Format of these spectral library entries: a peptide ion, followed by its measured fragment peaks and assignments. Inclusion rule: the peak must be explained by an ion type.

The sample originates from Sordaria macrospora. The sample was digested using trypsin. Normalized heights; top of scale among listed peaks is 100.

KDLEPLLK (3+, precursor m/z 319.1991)
70.0658 100 imm. P
84.0446 54 imm. E-18
84.0810 84 imm. K-17
86.0967 91 imm. L/I
101.1077 10 a1
102.0552 76 imm. E
129.1023 58 y1-18
130.0863 24 y1-17
147.1130 55 y1
183.1488 26 internal PL-28
211.1441 44 internal PL
226.1179 18 b2-18
227.1017 3 b2-17
235.6703 13 y4^2
242.1871 10 y2-18
244.1292 30 b2
260.1967 57 y2
324.2280 11 internal PLL
339.2033 19 b3-18
340.1865 3 b3-17
357.2131 61 b3
373.2794 23 y3
468.2412 13 b4-18
470.3339 34 y4
486.2555 14 b4
581.3609 4 y5-18
583.3066 3 b5
Estimated probability: 99%

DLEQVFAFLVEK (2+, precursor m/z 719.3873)
101.0706 4 imm. Q
102.0553 9 imm. E
120.0809 22 imm. F
129.1028 3 y1-18
130.0849 3 y1-17
147.1126 10 y1
201.1230 100 a2
219.1129 6 internal FA
229.1180 50 b2
240.0978 33 internal EQ-18
258.1081 24 internal EQ
258.1447 12 y2-18
261.1574 4 internal FL
276.1552 16 y2
332.1958 6 internal AFL
339.1689 6 internal EQV-18
340.1509 6 b3-18
357.1752 4 internal EQV
358.1592 23 b3
366.1801 13 internal FAF
375.2242 12 y3
431.2655 5 internal AFLV
479.2618 10 internal FAFL
486.2198 19 b4
488.3066 16 y4
585.2877 4 b5
635.3733 22 y5
706.4146 37 y6
853.4844 84 y7
952.5526 48 y8
1080.6039 17 y9
1209.6400 17 y10
Estimated probability: 99%

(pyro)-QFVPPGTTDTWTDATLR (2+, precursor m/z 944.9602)
175.1190 15 y1
252.1344 7 internal PPG
353.1828 13 internal PPGT
358.1761 4 b3
389.2507 6 y3
460.2874 40 y4
472.2022 4 internal PGTTD
569.2549 19 internal PPGTTD
575.3160 7 y5
676.3628 9 y6
709.3391 9 y13-17^2
717.8424 12 y13^2
757.3617 13 y14-18^2
766.3715 100 y14^2
862.4361 17 y7
963.4885 31 y8
1078.5227 17 y9
1179.5599 23 y10
1280.6139 7 y11
1337.6312 16 y12
1434.6869 38 y13
1435.6899 42 y13+i
Estimated probability: 99%

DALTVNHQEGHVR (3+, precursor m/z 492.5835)
110.0709 9 imm. H
159.0762 57 a2
173.1285 16 internal TV-28
175.1188 13 y1
187.0711 37 b2
187.1441 5 internal LT-28
197.1285 2 internal LT-18
201.1232 6 internal TV
215.1394 6 internal LT
224.1140 2 internal NH-28
252.1093 9 internal NH
272.1597 3 a3
274.1873 5 y2
300.1544 5 b3
351.1776 2 internal VNH
383.1907 2 b4-18
392.8685 1 y10^3
401.2018 3 b4
411.2469 3 y3
452.2240 3 internal TVNH
468.2668 15 y4
480.2243 14 y8-17^2
579.2981 2 y5-18
579.7921 6 y10-18^2
580.2853 18 y5-17
597.3113 25 y5
636.8301 3 y11-17^2
707.3542 6 y6-18
708.3473 5 y6-17
725.3680 45 y6
862.4292 51 y7
959.4348 3 y8-17
976.4709 65 y8
1058.5127 18 y9-17
1075.5365 32 y9
1176.5867 100 y10
1271.6493 18 y11-18
1289.6721 47 y11
Estimated probability: 99%

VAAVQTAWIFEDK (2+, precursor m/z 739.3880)
120.0795 5 imm. F
129.1021 6 y1-18
143.1177 48 a2
147.1131 5 y1
159.0910 13 imm. W
171.1128 79 b2
228.1342 13 internal VQ
242.1496 100 b3
244.1283 3 y2-18
258.1240 4 internal AW
262.1395 16 y2
299.1718 8 internal AVQ
301.1505 3 internal QTA
313.2221 25 a4
329.1833 3 internal VQT
341.2178 9 b4
359.1722 4 internal TAW
370.2097 4 internal AAVQ
373.1714 6 y3-18
390.2021 4 internal IFE
391.1799 13 y3
392.1443 3 internal FED
487.2292 3 internal QTAW
538.2504 49 y4
560.2719 4 y9-18^2
651.3342 31 y5
837.4105 42 y6
908.4501 32 y7
1009.4983 67 y8
1119.5366 13 y9-18
1120.5312 44 y9-17
1137.5580 61 y9
1236.6323 21 y10
1307.6637 20 y11
Estimated probability: 99%